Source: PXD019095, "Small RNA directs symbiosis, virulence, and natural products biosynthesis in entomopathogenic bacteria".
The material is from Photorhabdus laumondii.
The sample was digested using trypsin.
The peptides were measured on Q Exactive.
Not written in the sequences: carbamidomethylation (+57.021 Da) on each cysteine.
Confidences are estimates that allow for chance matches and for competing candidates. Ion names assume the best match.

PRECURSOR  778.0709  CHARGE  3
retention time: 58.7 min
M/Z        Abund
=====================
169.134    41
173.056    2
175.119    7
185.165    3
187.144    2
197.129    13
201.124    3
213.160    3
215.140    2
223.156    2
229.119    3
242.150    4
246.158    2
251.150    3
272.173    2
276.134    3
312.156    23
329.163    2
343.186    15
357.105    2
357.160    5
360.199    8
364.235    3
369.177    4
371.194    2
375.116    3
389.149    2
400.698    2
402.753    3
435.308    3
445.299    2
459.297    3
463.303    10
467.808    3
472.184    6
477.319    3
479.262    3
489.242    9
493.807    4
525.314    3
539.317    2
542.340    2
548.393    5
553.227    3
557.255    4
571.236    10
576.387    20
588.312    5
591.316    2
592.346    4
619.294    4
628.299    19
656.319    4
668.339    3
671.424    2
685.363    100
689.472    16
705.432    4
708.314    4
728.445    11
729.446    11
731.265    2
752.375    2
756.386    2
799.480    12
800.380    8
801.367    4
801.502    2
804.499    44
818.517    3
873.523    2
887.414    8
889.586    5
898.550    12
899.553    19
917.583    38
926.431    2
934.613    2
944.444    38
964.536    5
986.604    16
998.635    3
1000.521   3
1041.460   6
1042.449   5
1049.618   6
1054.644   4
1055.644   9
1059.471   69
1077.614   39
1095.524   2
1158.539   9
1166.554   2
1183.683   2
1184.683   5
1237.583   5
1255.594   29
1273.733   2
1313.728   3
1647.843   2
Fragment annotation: y_1 +R = 175.119; y_2 +A = 246.158; y_3 +N = 360.199; y_4 +E = 489.242; y_5 +V = 588.312; y_6 +P = 685.363; y_6++ = 343.186; y_7++ +D = 400.698; y_9 +GS = 944.444; y_10 +D = 1059.471; y_11 +V = 1158.539; y_12 +P = 1255.594; y_12++ = 628.299; y_13++ +C = 708.314; b_2 +VL = 213.160; b_4 +LH = 463.303; b_5 +L = 576.387; b_6 +I = 689.472; b_7 +D = 804.499; b_7++ = 402.753; b_8 +I = 917.583; b_8++ = 459.297; b_9 +C = 1077.614; b_11 +PV = 1273.733; b_15 = 1647.843; y_6-NH3 = 668.339; y_9-H2O = 926.431; y_10-H2O = 1041.460; y_10-NH3 = 1042.449; y_12-H2O = 1237.583; y_12-H2O++ = 619.294; a_2 = 185.165; a_4 = 435.308; a_5 = 548.393; a_8 = 889.586; a_9 = 1049.618; internal-PV-CO = 169.134; internal-DG = 173.056; internal-PV = 197.129; internal-ID-CO = 201.124; internal-LH-CO = 223.156; internal-ID = 229.119; internal-LH = 251.150; internal-PVD = 312.156; internal-CPV = 357.160; internal-LLH = 364.235; internal-PVDG = 369.177; internal-DGSD = 375.116; internal-DIC = 389.149; internal-CPVD = 472.184; internal-LLHL = 477.319; internal-HLID = 479.262; internal-PVDGSD = 571.236
Candidate peptides:
  VLLHLIDICPVDGSDPVENAR: 99%
Mods: only the fixed ones; Elemental formula: C101H166N28O33S; Theoretical neutral mass: 2331.1893 Da; Error: +0.7 ppm; Cleavages seen: 17 of 20; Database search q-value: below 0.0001; Protein: GTPase Obg (obg, Q7MYX6); Residues: 240-260; Taxon: Photorhabdus laumondii; Stretches of unproven order: V1-L2, L3-H4, G13-S14
Probably mixed in: AAVEEGVVAGGGVALVR/2 at m/z 777.44, with b_3 = 242.150; b_4 = 371.194; b_6 = 557.255; b_7 = 656.319; y_7 = 671.424; y_8 = 728.445; y_9 = 799.480; y_10 = 898.550; y_12 = 1054.644; y_13 = 1183.683